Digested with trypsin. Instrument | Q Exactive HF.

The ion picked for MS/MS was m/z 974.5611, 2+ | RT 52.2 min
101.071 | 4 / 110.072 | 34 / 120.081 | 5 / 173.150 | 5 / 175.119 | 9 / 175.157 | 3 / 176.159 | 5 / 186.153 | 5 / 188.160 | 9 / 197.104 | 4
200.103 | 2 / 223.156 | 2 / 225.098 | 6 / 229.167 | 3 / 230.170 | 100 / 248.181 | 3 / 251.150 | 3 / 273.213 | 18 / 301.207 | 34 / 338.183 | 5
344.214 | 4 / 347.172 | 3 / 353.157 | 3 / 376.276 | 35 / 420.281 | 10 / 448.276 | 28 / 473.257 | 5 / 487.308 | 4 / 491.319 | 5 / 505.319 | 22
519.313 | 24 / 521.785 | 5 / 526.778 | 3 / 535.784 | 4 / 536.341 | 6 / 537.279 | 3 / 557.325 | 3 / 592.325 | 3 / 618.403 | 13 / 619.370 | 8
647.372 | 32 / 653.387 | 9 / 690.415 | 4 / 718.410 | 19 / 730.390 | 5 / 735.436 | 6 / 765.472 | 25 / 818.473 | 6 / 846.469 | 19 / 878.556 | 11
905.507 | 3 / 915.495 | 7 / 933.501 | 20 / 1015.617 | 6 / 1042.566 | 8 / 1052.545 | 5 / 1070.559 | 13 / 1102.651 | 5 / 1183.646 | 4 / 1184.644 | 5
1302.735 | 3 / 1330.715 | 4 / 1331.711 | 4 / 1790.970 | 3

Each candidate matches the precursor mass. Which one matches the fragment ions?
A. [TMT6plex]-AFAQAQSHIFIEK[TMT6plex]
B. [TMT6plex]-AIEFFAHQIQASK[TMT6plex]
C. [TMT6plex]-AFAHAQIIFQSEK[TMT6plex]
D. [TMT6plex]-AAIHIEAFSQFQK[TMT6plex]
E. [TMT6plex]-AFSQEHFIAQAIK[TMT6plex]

A

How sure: 99%
Interpreted peaks:
  101.071 immonium Q
  110.072 immonium H
  120.081 immonium F
  197.104 internal SH-CO
  200.103 internal AQ
  223.156 internal HI-CO
  225.098 internal SH
  230.170 intact tag
  251.150 internal HI
  273.213 a_1
  301.207 b_1
  338.183 internal SHI
  347.172 internal FAQ
  353.157 internal QSH
  376.276 y_1
  420.281 a_2
  448.276 b_2
  487.308 y_2-H2O
  491.319 a_3
  505.319 y_2
  519.313 b_3
  526.778 b_8-H2O^2+
  535.784 b_8^2+
  592.325 b_9^2+
  618.403 y_3
  647.372 b_4
  690.415 a_5
  718.410 b_5
  765.472 y_4
  818.473 a_6
  846.469 b_6
  878.556 y_5
  905.507 a_7
  915.495 b_7-H2O
  933.501 b_7
  1015.617 y_6
  1042.566 a_8
  1052.545 b_8-H2O
  1070.559 b_8
  1102.651 y_7
  1183.646 b_9
  1184.644 b_9 M+1
  1330.715 b_10
  1331.711 b_10 M+1